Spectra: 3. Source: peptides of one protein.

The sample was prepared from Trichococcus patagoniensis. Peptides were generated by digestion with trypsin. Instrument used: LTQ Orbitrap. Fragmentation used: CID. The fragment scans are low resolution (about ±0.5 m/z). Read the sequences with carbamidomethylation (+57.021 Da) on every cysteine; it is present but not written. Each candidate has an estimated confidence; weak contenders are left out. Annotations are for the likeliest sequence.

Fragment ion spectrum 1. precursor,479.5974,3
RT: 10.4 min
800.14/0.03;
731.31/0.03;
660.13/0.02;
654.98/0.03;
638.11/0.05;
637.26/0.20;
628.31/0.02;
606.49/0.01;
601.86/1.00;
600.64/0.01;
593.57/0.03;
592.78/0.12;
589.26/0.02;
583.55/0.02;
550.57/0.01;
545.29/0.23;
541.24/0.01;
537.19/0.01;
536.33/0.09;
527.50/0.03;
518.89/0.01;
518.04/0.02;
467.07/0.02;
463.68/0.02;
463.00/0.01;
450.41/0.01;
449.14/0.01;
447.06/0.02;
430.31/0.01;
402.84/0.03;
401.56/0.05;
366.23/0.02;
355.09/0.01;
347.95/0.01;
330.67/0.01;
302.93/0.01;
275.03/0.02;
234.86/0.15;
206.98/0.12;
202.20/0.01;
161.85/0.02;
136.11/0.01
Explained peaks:
- y5+, 589.26
- y7+, 731.31
- y10++, 545.29
- y11++, 601.86
- y11+++, 401.56
- y12++, 637.26
- b2+, 234.86
- y10-H2O++, 536.33
- y11-H2O++, 592.78
- a2+, 206.98
Plausible peptides:
1. YAIETKAAADKQK - near certain

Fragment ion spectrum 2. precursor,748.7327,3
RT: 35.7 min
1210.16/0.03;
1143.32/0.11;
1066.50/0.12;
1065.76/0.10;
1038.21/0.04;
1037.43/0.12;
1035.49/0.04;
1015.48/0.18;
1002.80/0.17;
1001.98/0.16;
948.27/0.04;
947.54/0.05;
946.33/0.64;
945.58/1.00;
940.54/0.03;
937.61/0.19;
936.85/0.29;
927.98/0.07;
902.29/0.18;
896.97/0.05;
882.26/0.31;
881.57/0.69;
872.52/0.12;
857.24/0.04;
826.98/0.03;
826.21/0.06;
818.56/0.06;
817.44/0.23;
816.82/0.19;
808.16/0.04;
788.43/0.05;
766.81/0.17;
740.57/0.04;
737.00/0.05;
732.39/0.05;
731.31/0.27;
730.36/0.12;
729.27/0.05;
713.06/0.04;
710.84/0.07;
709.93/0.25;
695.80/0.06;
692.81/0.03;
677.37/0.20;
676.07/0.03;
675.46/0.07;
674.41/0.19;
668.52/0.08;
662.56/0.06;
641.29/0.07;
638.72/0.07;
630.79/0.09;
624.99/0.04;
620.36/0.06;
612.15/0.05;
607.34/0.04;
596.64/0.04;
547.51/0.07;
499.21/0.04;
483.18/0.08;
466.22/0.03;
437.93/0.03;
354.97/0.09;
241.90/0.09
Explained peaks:
- y12++, 674.41
- y13++, 709.93
- y14++, 766.81
- y15++, 816.82
- y16++, 881.57
- y17++, 945.58
- y18++, 1001.98
- y19++, 1037.43
- y20++, 1066.50
- b5+, 483.18
- b6+, 612.15
- b20++, 1035.49
- y16-H2O++, 872.52
- b5-NH3+, 466.22
Plausible peptides:
1. LGAIQETLAAEITEEKTSPSR - near certain

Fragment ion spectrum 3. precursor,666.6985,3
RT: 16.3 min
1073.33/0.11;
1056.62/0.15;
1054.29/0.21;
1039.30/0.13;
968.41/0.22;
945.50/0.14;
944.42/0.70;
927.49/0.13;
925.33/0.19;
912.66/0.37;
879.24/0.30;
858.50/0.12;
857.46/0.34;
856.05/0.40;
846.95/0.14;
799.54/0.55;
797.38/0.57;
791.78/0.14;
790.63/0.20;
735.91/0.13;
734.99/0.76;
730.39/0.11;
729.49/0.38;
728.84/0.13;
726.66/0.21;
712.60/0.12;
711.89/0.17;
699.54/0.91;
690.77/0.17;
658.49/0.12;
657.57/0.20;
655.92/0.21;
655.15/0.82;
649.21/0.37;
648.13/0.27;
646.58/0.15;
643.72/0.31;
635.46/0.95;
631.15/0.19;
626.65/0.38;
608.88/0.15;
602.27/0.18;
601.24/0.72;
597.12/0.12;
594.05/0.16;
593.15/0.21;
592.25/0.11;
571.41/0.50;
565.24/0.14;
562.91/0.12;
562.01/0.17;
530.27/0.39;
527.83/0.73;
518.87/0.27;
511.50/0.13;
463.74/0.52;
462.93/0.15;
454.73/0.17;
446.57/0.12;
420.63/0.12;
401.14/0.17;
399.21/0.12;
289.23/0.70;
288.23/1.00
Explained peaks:
- y2+, 288.23
- y3+, 401.14
- y4+, 530.27
- y6+, 729.49
- y7+, 857.46
- y8+, 944.42
- y15++, 879.24
- b7+, 797.38
- b7++, 399.21
- b9++, 527.83
- b10++, 571.41
- b11++, 635.46
- b12++, 699.54
- b13++, 734.99
- b14++, 799.54
- b15++, 856.05
- b16++, 912.66
- b9-H2O++, 518.87
- b15-H2O++, 846.95
- y5+ or y10++, 601.24
- y6+ isotope, 730.39
- y7+ isotope, 858.50
- y8+ isotope, 945.50
Plausible peptides:
1. IKRAQAEQESQQAEILR - near certain

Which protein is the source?
Flotillin (C8U37_10422, A0A2T5INH4).

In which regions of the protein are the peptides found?
IKRAQAEQESQQAEILR (227-243), YAIETKAAADKQK (330-342), LGAIQETLAAEITEEKTSPSR (471-491).

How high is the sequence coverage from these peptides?
Covered residues: 51/503 (10%).